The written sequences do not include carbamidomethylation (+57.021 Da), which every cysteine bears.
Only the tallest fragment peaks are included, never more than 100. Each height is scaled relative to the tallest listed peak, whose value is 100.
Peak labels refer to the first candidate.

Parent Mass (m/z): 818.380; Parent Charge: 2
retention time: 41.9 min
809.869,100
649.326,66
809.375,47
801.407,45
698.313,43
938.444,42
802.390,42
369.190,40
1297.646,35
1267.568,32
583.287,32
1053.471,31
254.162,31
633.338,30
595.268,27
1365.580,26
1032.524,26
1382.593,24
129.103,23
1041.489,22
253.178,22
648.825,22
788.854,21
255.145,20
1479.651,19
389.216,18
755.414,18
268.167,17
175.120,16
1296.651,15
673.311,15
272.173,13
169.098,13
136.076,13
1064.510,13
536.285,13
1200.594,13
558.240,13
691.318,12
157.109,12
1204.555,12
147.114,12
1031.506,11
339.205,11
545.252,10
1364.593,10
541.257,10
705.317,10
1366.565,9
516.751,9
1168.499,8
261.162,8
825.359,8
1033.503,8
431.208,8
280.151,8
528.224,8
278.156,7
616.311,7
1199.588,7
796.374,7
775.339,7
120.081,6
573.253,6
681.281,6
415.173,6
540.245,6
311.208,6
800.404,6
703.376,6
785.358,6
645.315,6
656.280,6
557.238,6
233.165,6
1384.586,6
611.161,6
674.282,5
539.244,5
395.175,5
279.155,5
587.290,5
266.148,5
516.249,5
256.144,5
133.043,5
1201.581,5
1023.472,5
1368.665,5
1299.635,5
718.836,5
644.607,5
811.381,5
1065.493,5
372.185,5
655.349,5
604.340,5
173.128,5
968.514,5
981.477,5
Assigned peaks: 175.120 y1+, 272.173 y2+, 595.268 y4+, 825.359 y6+, 938.444 y7+, 1053.471 y8+, 1168.499 y9+, 1267.568 y10+, 1382.593 y11+, 1479.651 y12+, 254.162 b2+, 369.190 b3+, 583.287 b5+, 698.313 b6+, 1041.489 b9+, 1204.555 b10+, 1364.593 b11+, 157.109 y1-H2O+, 255.145 y2-NH3+, 415.173 y3-NH3+, 1365.580 y11-NH3+, 681.281 b6-NH3+, 1023.472 b9-H2O+, 674.282 b11-NH3++, 809.375 parent-H2O++, 809.869 parent-NH3++, 133.043 Imm-C(cam), 136.076 Imm-Y
Proposed peptide: RPDVDDITEYCPR
Conf.: confident
Mods: only the fixed ones
Theoretical neutral mass: 1634.7359 Da
Matched intensity: 44%
Bond coverage: 11 of 12
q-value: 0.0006
Organism: Homo sapiens
Neutral mass: 1634.745 Da
Peptide ends: one end was not made by the enzyme
Order not shown by the fragments: T8-E9

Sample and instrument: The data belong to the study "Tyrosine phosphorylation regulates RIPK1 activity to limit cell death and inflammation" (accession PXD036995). The sample was prepared from Homo sapiens. Sample conditions: strain: HEK293T; material: cells; genotype: overexpression of Flag-tagged human RIPK1; treatment: anti-Flag pull-down of Flag-RIPK1; extract: anti-Flag immunoprecipitate, in-gel tryptic digest. The proteins had been digested by trypsin. The instrument was Orbitrap Fusion, and the fragmentation method was HCD.